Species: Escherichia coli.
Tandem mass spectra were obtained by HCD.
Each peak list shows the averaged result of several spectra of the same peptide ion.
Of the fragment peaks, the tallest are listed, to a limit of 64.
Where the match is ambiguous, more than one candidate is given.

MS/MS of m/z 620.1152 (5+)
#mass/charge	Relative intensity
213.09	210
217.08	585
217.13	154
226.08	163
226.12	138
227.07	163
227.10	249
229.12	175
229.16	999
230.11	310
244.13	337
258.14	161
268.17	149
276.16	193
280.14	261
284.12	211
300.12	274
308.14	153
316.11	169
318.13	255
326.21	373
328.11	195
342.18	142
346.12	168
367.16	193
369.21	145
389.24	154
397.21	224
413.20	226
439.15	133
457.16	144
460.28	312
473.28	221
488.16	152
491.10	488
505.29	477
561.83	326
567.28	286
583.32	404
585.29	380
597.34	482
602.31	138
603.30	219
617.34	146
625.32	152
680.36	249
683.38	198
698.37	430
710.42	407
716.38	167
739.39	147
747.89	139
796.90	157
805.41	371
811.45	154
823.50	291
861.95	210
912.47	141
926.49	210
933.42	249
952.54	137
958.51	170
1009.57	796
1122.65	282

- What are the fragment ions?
  y2 +EK (276.16) | y3 +I (389.24) | y4 +A (460.28) | y5 +H (597.34) | y6 +L (710.42) | y7 +I (823.50) | y8 +E (952.54) | y9 +G (1009.57) | y9^2 (505.29) | y10 +L (1122.65) | y10^2 (561.83) | y12^2 +NE (683.38) | y13^2 +E (747.89) | y14^2 +D (805.41) | y15^2 +L (861.95) | y16^2 +T (912.47) | b2 +SE (217.08) | b3 +T (318.13) | b6 +IAT (603.30) | b7 +L (716.38) | y2-H2O (258.14) | y11-H2O^2 (617.34) | y13-NH3^2 (739.39) | y14-NH3^2 (796.90) | b3-H2O (300.12) | b4-H2O (413.20) | b6-H2O (585.29) | b7-H2O (698.37) | b8-H2O (811.45) | internal LD (229.12) | internal AED (316.11) | internal DET-H2O (328.11) | internal DET (346.12) | internal DENE (488.16)

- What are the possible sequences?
  SETIATLLAEDETLDENELGEILHAIEK
P(correct): 99%
Other contenders: none